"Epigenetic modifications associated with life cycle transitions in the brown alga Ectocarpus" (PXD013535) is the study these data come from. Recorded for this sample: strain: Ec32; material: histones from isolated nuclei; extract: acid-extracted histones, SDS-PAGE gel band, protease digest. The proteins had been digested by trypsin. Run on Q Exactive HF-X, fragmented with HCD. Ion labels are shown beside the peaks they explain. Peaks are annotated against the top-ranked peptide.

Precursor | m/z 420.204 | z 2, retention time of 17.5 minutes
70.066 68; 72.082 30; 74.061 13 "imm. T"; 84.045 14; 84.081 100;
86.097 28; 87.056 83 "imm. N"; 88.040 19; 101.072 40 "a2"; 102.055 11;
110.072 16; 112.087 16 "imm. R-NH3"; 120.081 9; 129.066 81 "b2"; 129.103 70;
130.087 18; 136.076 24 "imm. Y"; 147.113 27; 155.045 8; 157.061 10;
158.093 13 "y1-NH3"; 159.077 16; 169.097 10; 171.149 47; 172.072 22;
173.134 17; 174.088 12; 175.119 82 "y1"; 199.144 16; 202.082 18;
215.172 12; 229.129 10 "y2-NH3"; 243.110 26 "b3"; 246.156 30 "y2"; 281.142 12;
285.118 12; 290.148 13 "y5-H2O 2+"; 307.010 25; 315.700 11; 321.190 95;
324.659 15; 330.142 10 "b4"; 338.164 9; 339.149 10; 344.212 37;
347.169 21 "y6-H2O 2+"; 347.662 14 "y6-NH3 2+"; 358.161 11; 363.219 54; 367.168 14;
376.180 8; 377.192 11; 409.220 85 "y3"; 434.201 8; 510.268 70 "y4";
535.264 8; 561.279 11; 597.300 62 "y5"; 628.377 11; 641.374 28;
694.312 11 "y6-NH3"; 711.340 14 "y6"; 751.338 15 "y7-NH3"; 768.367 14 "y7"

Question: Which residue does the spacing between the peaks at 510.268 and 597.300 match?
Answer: The match is serine (S): gap 87.032, residue mass 87.032.

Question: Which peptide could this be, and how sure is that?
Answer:
#1 AGNSTYAR	99%

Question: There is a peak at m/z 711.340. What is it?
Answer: The signal at m/z 711.340 corresponds to y6, namely the last 6 residues (NSTYAR), charge 1+.